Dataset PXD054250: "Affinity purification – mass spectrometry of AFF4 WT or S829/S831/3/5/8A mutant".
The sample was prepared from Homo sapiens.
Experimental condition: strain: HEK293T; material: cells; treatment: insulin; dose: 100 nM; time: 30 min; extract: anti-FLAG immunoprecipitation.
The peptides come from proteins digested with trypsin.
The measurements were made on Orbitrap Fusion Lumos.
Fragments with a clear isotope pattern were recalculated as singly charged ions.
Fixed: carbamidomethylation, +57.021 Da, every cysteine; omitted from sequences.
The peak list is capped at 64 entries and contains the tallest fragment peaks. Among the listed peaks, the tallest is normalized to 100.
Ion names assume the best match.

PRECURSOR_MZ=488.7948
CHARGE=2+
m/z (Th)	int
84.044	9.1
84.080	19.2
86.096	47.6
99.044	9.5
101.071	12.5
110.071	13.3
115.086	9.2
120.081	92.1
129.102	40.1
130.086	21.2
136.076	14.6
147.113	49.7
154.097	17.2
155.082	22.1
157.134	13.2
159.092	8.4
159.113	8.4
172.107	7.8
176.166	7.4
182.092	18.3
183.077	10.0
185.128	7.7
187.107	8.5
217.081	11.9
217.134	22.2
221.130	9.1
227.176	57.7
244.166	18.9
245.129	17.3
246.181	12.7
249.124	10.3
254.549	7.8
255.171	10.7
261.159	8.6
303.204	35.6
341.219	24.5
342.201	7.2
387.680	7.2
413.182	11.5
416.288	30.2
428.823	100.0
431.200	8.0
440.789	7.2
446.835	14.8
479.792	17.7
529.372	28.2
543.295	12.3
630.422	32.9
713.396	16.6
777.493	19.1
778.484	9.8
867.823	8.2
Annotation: 147.113 is y1 +K; 246.181 is y2 +V; 303.204 is y3 +G; 416.288 is y4 +L; 529.372 is y5 +L; 630.422 is y6 +T; 777.493 is y7 +F; 129.102 is y1-H2O; 130.086 is y1-NH3; 182.092 is b2-H2O; 183.077 is b2-NH3; 431.200 is b4-NH3; 543.295 is b5-H2O; 713.396 is b7-H2O; 101.071 is a1; 172.107 is a2; 479.792 is p-H2O^2+; 221.130 is internal-FT-CO; 227.176 is internal-LL; 249.124 is internal-FT; 84.044 is immonium Q-NH3; 84.080 is immonium K-NH3; 86.096 is immonium L/I; 120.081 is immonium F
Top candidate: QAFTLLGVK (confident, 99%)
Modified residues: none
Chemical formula: C46H77N11O12
Calculated mass: 975.5753 Da
Error: -0.3 ppm
Backbone bonds with an ion: 7 of 8
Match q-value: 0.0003
Source protein: Unconventional myosin-Vb (MYO5B, Q9ULV0)